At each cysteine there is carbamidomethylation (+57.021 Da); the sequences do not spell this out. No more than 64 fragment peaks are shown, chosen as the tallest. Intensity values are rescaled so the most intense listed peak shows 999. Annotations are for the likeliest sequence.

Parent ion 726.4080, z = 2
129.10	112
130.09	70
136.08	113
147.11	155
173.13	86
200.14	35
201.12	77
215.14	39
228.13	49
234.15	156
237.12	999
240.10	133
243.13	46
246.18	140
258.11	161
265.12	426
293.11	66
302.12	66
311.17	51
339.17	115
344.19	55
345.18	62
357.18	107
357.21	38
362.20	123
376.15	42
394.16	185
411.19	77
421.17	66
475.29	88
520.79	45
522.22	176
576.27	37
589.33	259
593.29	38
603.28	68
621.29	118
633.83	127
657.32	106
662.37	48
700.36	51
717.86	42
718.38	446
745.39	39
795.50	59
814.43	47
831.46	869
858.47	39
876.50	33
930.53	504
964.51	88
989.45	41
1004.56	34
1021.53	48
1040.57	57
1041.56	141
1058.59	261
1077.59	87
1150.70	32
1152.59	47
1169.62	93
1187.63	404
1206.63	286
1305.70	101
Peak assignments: 1206.63 = b10 | 147.11 = y1 | 246.18 = y2 | 129.10 = y1-H2O | 657.32 = b5 | 1305.70 = b11 | 964.51 = b8 | 1077.59 = b9 | 130.09 = y1-NH3 | 302.12 = b2 | 795.50 = y7 | 357.21 = y3-H2O | 1150.70 = y10
Candidate sequences:
* (+42.01)-MQAQRPPLLEVK, fairly confident, 90%
Modified residues: acetylation on the N-terminus
Elemental formula: C64H110N18O18S
Calculated monoisotopic mass: 1450.7966 Da
Share of listed intensity explained: 15%
Backbone bonds with an ion: 6 of 11
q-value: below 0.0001
Measured neutral mass: 1450.801 Da
Residues whose order the peaks leave open: M1-Q2, A3-R5, P6-L8

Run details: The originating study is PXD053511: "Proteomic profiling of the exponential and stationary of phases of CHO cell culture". Sample from Cricetulus griseus. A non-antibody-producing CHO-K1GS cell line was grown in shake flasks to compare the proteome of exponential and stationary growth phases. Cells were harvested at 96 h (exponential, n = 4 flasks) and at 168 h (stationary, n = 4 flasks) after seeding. The sample: strain: CHO-K1GS (non-antibody producing); material: cell pellet; medium: CD FortiCHO with 4 mM L-glutamine; treatment: cycloheximide before harvest; dose: 100 µg/ml for 5 min; time: 96 h (exponential phase). Digest: trypsin. MS instrument: Orbitrap Eclipse | fragmentation: HCD.